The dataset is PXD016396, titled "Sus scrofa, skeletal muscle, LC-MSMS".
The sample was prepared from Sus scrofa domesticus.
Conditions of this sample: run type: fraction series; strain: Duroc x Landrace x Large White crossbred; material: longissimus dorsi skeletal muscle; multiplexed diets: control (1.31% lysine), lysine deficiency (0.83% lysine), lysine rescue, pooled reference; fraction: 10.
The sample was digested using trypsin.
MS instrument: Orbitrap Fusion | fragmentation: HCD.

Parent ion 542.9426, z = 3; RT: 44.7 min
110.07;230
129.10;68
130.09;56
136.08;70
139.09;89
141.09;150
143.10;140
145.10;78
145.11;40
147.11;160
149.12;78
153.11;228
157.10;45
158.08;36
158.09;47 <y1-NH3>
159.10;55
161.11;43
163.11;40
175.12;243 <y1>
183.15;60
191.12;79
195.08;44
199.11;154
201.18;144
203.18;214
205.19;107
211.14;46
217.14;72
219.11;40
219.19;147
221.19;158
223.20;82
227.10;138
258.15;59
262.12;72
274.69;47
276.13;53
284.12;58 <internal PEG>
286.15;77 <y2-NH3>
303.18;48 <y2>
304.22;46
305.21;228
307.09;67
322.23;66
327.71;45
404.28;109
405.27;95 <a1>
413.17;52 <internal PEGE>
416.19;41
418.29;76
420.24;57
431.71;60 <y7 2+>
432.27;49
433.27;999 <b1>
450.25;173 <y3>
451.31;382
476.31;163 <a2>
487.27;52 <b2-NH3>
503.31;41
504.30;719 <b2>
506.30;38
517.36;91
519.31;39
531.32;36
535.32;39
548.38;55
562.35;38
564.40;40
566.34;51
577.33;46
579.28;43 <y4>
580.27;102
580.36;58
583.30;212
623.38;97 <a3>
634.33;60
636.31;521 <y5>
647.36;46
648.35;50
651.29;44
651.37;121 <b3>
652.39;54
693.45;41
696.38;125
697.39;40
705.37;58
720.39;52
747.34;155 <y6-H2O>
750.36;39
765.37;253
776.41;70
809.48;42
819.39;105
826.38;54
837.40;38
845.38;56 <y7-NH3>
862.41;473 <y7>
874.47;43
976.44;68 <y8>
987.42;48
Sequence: (itraq8)-QAFNPEGEFQR
Conf.: very strong
Also possible: -
Formula: C65[13C]7H107N20[15N]O22; Matched intensity: 39%; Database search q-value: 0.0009; Measured neutral mass: 1625.806 Da; Residues whose order the peaks leave open: P5-E6